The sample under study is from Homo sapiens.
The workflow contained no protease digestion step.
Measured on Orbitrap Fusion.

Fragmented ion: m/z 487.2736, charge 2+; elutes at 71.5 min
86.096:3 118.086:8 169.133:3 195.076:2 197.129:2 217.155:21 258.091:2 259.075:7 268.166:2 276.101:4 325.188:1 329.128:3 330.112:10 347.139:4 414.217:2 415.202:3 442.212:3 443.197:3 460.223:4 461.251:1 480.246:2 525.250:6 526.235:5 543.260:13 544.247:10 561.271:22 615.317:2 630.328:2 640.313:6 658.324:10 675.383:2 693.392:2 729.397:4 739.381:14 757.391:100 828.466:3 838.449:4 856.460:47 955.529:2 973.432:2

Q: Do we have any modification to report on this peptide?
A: Yes, it has oxidation on M2.

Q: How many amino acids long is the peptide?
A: Residue count: 9.

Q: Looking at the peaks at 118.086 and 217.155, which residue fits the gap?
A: The step is 99.069; valine (V) has residue mass 99.068 and matches it.

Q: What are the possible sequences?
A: QM[+15.9949]ALTPVVV [99%]

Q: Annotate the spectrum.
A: 86.096 immonium L/I; 118.086 y1; 169.133 int PV-CO; 197.129 int PV; 217.155 y2; 258.091 b2-H2O; 259.075 b2-NH3; 276.101 b2; 329.128 b3-H2O; 330.112 b3-NH3; 347.139 b3; 442.212 b4-H2O; 443.197 b4-NH3; 460.223 b4; 543.260 b5-H2O; 544.247 b5-NH3; 561.271 b5; 630.328 a6; 640.313 b6-H2O; 658.324 b6; 693.392 b7-CH4SO; 729.397 a7; 739.381 b7-H2O; 757.391 b7; 828.466 a8; 838.449 b8-H2O; 856.460 b8

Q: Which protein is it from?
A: Cyclin-dependent kinase 4 (CDK4, P11802), residues 168 to 176.

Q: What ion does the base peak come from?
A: The peak at m/z 757.391 is b7: the first 7 residues (QMALTPV), charge 1+.

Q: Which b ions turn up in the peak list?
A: b2, b3, b4, b5, b6, b7 and b8.